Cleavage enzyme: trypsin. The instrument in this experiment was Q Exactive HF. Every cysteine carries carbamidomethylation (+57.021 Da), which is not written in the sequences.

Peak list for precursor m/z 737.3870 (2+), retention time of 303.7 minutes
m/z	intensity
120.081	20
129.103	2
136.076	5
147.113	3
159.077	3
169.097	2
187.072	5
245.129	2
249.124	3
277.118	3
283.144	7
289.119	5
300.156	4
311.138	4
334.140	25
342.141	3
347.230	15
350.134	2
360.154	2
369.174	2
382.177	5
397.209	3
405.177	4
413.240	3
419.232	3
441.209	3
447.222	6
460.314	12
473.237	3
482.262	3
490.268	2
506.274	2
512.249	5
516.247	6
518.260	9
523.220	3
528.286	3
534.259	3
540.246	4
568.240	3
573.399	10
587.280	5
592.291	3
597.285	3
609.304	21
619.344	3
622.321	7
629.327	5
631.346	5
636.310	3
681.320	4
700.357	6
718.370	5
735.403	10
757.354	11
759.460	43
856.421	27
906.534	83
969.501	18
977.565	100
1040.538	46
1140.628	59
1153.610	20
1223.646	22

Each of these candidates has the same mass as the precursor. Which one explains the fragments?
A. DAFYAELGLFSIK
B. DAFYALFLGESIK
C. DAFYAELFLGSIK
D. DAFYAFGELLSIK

D
Count the b and y ions that match: 8 for A, 9 for B, 8 for C and 11 for D.

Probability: 99%
Fragment ions:
147.113: y1
347.230: y3
460.314: y4
573.399: y5
759.460: y7
906.534: y8
977.565: y9
1140.628: y10
187.072: b2
334.140: b3
568.240: b5
129.103: y1-H2O
159.077: a2
540.246: a5
283.144: FY-CO internal
300.156: GEL internal
311.138: FY internal
382.177: AFY internal
405.177: AFGE internal
413.240: GELL internal
447.222: FGEL internal
120.081: imm F
136.076: imm Y